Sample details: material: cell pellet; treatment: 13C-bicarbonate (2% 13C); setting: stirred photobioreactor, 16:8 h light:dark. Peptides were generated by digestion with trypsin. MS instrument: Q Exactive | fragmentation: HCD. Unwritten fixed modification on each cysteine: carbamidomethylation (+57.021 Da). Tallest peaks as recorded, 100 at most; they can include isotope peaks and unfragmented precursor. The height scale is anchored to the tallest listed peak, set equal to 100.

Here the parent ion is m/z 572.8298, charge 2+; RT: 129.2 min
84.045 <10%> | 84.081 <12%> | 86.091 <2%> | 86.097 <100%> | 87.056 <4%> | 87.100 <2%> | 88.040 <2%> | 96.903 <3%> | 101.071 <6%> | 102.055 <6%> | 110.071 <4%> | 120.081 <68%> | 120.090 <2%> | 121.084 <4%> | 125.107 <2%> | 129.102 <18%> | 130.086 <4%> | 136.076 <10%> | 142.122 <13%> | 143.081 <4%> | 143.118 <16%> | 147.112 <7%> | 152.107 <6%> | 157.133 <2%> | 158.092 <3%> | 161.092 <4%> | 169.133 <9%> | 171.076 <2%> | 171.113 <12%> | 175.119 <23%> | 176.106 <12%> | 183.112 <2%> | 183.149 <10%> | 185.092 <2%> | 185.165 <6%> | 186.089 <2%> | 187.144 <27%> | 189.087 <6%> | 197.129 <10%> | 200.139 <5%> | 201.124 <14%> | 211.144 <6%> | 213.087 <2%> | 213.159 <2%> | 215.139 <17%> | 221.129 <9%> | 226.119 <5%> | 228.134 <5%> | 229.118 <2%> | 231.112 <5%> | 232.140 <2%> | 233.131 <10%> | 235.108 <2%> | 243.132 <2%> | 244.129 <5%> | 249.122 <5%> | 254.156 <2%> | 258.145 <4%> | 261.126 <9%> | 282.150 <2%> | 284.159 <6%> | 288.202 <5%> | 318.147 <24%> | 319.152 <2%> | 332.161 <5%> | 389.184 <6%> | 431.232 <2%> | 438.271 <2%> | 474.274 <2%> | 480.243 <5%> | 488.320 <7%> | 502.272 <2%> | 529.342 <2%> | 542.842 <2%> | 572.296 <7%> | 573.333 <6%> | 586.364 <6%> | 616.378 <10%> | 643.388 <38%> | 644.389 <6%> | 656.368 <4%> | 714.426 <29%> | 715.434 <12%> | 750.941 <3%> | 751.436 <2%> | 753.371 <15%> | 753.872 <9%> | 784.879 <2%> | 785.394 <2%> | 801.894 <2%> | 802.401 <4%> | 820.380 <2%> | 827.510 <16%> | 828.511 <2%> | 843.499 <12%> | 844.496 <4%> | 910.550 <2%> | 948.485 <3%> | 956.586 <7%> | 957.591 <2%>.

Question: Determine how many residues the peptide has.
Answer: The peptide has 12 residues.

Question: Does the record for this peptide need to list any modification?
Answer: Yes, namely oxidation on M3.

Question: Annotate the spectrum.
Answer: 175.119 [y1], 288.202 [y2], 529.342 [y5], 586.364 [y6], 643.388 [y7], 714.426 [y8], 827.510 [y9], 171.113 [b2], 318.147 [b3], 431.232 [b4], 502.272 [b5], 158.092 [y1-NH3], 910.550 [y10-CH4SO], 438.271 [b5-CH4SO], 143.118 [a2], 474.274 [a5], 332.161 [int. M[Oxidation]LA], 389.184 [int. M[Oxidation]LAG], 86.097 [imm(L/I)], 87.100 [imm(L/I) iso1], 319.152 [b3 iso1], 644.389 [y7 iso1], 715.434 [y8 iso1], 828.511 [y9 iso1]

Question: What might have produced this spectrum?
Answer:
1) GIM[Oxidation]LAGGGALLR - 0.99

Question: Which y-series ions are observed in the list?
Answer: y1, y2, y5, y6, y7, y8 and y9.

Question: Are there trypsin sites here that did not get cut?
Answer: No missed sites.

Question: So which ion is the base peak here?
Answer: m/z 86.097 corresponds to imm(L/I), i.e. the immonium ion of leucine or isoleucine.

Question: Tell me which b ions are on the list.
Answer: b2, b3, b4 and b5.